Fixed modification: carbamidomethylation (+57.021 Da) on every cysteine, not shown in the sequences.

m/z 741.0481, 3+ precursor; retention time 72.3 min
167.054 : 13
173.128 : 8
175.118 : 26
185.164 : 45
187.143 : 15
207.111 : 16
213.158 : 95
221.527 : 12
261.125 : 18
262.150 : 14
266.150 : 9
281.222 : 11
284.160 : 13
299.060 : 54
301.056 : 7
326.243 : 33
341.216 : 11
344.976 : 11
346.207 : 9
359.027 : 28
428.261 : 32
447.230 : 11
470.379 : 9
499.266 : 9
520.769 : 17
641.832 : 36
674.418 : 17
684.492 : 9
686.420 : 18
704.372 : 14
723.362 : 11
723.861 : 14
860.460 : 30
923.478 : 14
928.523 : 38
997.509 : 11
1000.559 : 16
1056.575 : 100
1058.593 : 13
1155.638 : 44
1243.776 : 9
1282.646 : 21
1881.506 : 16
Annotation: 175.118 -> y1 +R; 428.261 -> y4 +PGV; 704.372 -> y6 +FE; 860.460 -> y8 +GV; 997.509 -> y9 +H; 499.266 -> y9 2+; 1282.646 -> y12 +PST; 641.832 -> y12 2+; 723.362 -> y13 2+ +Y; 284.160 -> b3-H2O; 173.128 -> a2; 723.861 -> y13 2+ M+1
Proposed peptide: LSTLM(ox)LTYPSTHGVFEPGVR [90%]
PTMs: oxidation on M5
Error: -1.1 ppm
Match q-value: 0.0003
Protein: Glycine dehydrogenase (decarboxylating) (gcvP, A0A0K2G6R6)
Organism: Nitrospira moscoviensis
Precursor neutral mass: 2220.122 Da
Order not fixed by the main ion series: L1-T7, P9-T11, G13-V14, F15-E16, P17-V19

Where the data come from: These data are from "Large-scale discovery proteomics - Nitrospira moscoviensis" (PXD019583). The sample was sourced from Nitrospira moscoviensis. Conditions of this sample: run type: fraction series; strain: M-1; genome: NZ_CP011801.1; material: cells; medium: NOB mineral salts medium with nitrite; setting: membrane bioreactor, steady state; extract: soluble protein fraction, high pH reversed-phase fractionated; fraction: high pH fraction 7. The peptides result from digestion with trypsin. For these measurements the instrument was Q Exactive.